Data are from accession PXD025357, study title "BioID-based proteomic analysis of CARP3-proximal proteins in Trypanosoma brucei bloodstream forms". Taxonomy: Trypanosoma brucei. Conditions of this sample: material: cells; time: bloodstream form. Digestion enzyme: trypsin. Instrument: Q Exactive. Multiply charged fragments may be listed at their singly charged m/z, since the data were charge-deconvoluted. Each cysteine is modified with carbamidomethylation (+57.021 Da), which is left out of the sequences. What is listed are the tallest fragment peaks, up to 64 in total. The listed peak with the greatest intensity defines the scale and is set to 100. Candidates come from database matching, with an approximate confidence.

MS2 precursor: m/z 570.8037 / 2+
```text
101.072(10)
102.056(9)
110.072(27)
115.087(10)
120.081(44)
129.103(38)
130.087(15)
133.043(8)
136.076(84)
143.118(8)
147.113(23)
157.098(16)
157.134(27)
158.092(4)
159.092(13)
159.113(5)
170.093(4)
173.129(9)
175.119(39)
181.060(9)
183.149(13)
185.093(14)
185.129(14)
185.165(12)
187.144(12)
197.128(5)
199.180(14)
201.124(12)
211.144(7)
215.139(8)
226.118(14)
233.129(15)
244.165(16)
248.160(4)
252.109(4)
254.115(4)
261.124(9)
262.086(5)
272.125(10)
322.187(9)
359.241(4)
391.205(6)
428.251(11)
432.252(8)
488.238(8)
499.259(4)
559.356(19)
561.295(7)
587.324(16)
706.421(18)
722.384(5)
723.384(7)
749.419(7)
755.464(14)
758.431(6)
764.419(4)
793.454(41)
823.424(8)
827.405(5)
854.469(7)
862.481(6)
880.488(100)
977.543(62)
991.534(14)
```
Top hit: YPSSFSLALR - almost certain, 99%
Monoisotopic mass: 1139.5975 Da
Precursor error: -4.1 ppm
Cleavages seen: 7 of 9
Protein: Uncharacterized protein (Tb10.6k15.2070, Q38AC3)
Protein positions: 70-79
Observed mass: 1139.593 Da
Fragment annotation: {"y1": 175.119, "y3": 359.241, "y5": 559.356, "y6": 706.421, "y7": 793.454, "y8": 880.488, "y9": 977.543, "b2": 261.124, "y1-NH3": 158.092, "y8-H2O": 862.481, "a2": 233.129, "internal PS-CO": 157.098, "internal LA-CO": 157.134, "internal SL-CO": 173.129, "internal PS": 185.093, "internal LA": 185.129, "internal SL": 201.124, "internal PSS-H2O": 254.115, "internal PSS": 272.125, "immonium F": 120.081, "immonium Y": 136.076}